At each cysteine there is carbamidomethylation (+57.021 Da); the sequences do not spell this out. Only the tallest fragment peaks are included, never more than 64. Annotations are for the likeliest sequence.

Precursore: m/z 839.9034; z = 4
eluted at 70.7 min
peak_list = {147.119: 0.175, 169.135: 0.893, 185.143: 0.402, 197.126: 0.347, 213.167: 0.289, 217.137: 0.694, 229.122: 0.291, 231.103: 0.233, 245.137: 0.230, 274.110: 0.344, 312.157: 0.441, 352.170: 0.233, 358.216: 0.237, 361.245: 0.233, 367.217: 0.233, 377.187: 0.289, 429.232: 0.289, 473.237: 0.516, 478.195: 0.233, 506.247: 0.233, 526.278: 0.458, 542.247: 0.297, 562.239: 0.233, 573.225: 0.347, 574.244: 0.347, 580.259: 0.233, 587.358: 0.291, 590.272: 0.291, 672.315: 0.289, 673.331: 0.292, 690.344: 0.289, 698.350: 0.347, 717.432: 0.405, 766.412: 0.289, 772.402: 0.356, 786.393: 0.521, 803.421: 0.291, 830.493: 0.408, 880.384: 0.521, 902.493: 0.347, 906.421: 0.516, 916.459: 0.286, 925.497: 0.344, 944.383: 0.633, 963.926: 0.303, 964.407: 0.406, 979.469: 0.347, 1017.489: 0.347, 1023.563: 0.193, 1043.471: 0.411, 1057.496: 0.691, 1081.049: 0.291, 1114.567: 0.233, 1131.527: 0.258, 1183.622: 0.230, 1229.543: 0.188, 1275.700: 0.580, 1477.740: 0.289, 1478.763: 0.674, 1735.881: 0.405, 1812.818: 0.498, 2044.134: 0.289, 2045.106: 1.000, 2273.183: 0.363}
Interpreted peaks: 590.272 y5, 673.331 b6-NH3, 690.344 b6, 786.393 b7-NH3, 803.421 b7, 880.384 y8-CH4SO, 902.493 b8, 906.421 y16++, 944.383 y8, 963.926 y17++, 1043.471 y9, 1229.543 y10
Possible sequences:
#1 VLNFDTLVDNISVDPVTGDLWVGCHPNGM[Oxidation]R - high
Monoisotopic mass: 3355.5965 Da
Matched intensity: 20%
Backbone bonds with an ion: 9 of 29
Order not shown by the fragments: V1-T6, D9-V13, P15-L20, G23-H25, P26-R30

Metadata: For digestion, trypsin was used.